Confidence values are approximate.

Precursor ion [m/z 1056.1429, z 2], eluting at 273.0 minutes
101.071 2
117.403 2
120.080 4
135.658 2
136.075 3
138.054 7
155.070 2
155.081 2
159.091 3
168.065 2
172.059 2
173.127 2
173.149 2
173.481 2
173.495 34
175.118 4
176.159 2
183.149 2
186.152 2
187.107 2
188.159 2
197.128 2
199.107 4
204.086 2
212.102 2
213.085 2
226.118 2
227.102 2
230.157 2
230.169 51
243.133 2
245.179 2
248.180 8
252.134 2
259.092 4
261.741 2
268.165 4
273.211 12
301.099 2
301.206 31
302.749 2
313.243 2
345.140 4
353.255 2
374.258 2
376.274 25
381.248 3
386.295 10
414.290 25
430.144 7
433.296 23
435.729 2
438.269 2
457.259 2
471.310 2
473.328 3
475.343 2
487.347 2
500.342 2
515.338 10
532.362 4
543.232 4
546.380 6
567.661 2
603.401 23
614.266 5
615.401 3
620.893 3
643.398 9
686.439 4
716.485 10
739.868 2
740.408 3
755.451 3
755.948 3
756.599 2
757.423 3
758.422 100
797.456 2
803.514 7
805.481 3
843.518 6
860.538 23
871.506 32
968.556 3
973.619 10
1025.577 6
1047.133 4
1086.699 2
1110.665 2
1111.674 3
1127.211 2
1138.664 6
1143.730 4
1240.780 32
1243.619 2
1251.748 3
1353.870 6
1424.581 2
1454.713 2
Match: (+229.16)-AITQDLPGLLGSLGLGK(+229.16) [very high, 99%]
Mods: a TMT 6/10/11-plex tag on the N-terminus and a TMT 6/10/11-plex tag on K17; Intensity explained: 72%; Precursor neutral mass: 2110.271 Da
Fragment assignments:
m/z 101.07: imm(Q)
m/z 155.08: int PG
m/z 230.17: tag ion
m/z 268.17: int LPG
m/z 273.21: a1
m/z 301.21: b1
m/z 345.14: int TQD
m/z 376.27: y1
m/z 381.25: int LPGL
m/z 386.30: a2
m/z 414.29: b2
m/z 433.30: y2
m/z 438.27: int PGLLG
m/z 487.35: a3
m/z 515.34: b3
m/z 546.38: y3
m/z 603.40: y4
m/z 615.40: a4
m/z 620.89: y11^2+
m/z 643.40: b4
m/z 716.49: y5
m/z 740.41: b5-18
m/z 758.42: b5
m/z 803.51: y6
m/z 843.52: y7-17
m/z 860.54: y7
m/z 871.51: b6
m/z 968.56: b7
m/z 973.62: y8
m/z 1025.58: b8
m/z 1047.13: parent-18^2+
m/z 1086.70: y9
m/z 1110.67: a9
m/z 1111.67: a9 M+1
m/z 1138.66: b9
m/z 1143.73: y10
m/z 1240.78: y11
m/z 1251.75: b10
m/z 1353.87: y12

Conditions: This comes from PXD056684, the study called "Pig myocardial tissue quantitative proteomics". Taxonomy: Sus scrofa domesticus. Sample details: strain: Large White; material: myocardial tissue. Protease for the digest: trypsin. Acquisition: HCD on Orbitrap Fusion.